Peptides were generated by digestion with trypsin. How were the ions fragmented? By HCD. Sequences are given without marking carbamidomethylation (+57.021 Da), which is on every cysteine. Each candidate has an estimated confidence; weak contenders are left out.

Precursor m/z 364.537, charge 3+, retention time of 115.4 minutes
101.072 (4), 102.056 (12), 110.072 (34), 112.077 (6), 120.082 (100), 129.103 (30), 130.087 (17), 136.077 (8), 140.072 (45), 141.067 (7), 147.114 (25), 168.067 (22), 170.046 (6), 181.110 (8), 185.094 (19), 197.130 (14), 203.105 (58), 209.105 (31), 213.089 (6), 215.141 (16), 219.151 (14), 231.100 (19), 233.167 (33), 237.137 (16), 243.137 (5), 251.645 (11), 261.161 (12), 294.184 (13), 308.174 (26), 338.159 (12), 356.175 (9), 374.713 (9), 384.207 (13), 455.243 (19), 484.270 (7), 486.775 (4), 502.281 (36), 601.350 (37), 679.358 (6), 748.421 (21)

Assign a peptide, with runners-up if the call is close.
TELFVHAFK
Confidence: 0.99
Other possibilities: none

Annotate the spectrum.
120.082 = imm F, 203.105 = a2, 601.350 = y5, 502.281 = y4, 110.072 = imm H, 233.167 = internal LF-CO, 209.105 = internal HA, 129.103 = y1-H2O, 308.174 = internal VHA, 147.114 = y1, 748.421 = y6, 231.100 = b2, 455.243 = internal FVHA, 130.087 = y1-NH3, 237.137 = internal VH, 215.141 = internal EL-CO, 384.207 = internal FVH, 294.184 = y2, 261.161 = internal LF, 102.056 = imm E, 251.645 = y4 2+, 374.713 = y6 2+, 356.175 = internal HAF, 181.110 = internal HA-CO, 484.270 = y4-H2O, 213.089 = b2-H2O, 243.137 = internal EL, 486.775 = y8-H2O 2+